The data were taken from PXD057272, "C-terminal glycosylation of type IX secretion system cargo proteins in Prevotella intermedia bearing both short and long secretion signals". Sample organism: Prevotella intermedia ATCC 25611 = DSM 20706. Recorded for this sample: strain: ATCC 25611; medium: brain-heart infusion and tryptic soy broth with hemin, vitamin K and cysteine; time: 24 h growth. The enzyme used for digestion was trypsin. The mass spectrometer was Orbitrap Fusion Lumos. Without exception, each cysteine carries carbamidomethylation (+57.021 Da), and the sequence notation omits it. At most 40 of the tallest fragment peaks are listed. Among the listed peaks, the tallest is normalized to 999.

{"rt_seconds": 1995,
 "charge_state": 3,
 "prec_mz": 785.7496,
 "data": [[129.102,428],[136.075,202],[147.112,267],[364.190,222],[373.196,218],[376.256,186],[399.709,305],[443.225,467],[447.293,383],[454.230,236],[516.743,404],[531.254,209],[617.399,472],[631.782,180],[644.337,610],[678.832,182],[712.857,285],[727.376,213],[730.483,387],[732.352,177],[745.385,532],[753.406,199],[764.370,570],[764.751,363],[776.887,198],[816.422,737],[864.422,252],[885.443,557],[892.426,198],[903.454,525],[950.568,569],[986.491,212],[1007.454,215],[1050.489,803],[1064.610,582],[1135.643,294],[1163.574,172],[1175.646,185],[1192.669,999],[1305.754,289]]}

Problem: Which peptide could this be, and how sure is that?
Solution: RTEGSITASM(ox)LGANGYLGIATKK (confident, 99%)

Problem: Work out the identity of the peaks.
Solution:
* 129.102 = y1-18
* 136.075 = Imm-Y
* 147.112 = y1
* 364.190 = b7-18^2
* 373.196 = b7^2
* 376.256 = y3
* 399.709 = b8-18^2
* 443.225 = b9-18^2
* 447.293 = y4
* 516.743 = b10-18^2
* 531.254 = b5
* 617.399 = y6
* 644.337 = b6
* 727.376 = b7-18
* 730.483 = y7
* 745.385 = b7
* 816.422 = b8
* 885.443 = b9-18
* 903.454 = b9
* 950.568 = y9
* 986.491 = b10-64
* 1050.489 = b10
* 1064.610 = y10
* 1135.643 = y11
* 1163.574 = b11
* 1175.646 = y12-17
* 1192.669 = y12
* 1305.754 = y13

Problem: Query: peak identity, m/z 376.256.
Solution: m/z 376.256 corresponds to y3, i.e. the last 3 residues (TKK), charge 1+.

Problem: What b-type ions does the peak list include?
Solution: b5, b6, b7, b8, b9, b10 and b11.

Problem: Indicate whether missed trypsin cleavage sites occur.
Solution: 2 left uncut: after R1 and K22.